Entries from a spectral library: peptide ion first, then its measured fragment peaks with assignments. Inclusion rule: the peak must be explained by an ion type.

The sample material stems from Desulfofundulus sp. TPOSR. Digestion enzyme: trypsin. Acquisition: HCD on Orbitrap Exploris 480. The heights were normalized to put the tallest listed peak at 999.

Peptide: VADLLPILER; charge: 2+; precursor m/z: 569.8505
143.119(122) = a2
171.114(114) = b2
175.121(45) = y1
183.150(19) = internal LP-CO
199.184(22) = internal LL-CO
201.124(34) = internal DL-CO
211.146(18) = internal LP
227.176(19) = internal LL
229.121(29) = internal DL
286.141(293) = b3
300.155(85) = internal ADL
314.198(38) = y5 2+
342.206(42) = internal DLL
371.233(55) = a4
399.226(101) = b4
413.242(71) = internal ADLL
417.247(16) = y3
484.318(31) = a5
512.311(34) = b5
610.356(29) = y5-NH3
627.385(999) = y5
740.470(217) = y6
853.557(109) = y7
968.584(249) = y8
1039.628(90) = y9
Est. probability: 0.99

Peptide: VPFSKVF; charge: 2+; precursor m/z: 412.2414
120.081(158) = F immonium
166.087(200) = y1
169.135(101) = a2
197.129(60) = b2
216.136(105) = internal SK
217.135(152) = internal PF-CO
245.130(71) = internal PF
265.156(26) = y2
280.167(41) = b5 2+
315.205(64) = internal SKV
332.164(28) = internal PFS
353.701(60) = y6-H2O 2+
362.707(999) = y6 2+
393.253(37) = y3
460.259(155) = internal PFSK
462.272(195) = y4-H2O
480.284(179) = y4
531.328(45) = a5
541.315(98) = b5-H2O
559.326(186) = b5
627.352(207) = y5
724.405(133) = y6
Est. probability: 0.99

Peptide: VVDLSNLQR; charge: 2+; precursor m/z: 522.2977
171.150(612) = a2
175.120(266) = y1
183.113(24) = internal LS-H2O
199.145(171) = b2
201.124(41) = internal LS
286.153(34) = y2-NH3
314.173(147) = b3
513.298(161) = precursor-H2O 2+
530.303(44) = y4
617.340(316) = y5
730.427(249) = y6
828.430(37) = y7-NH3
845.451(999) = y7
944.517(150) = y8
Est. probability: 0.99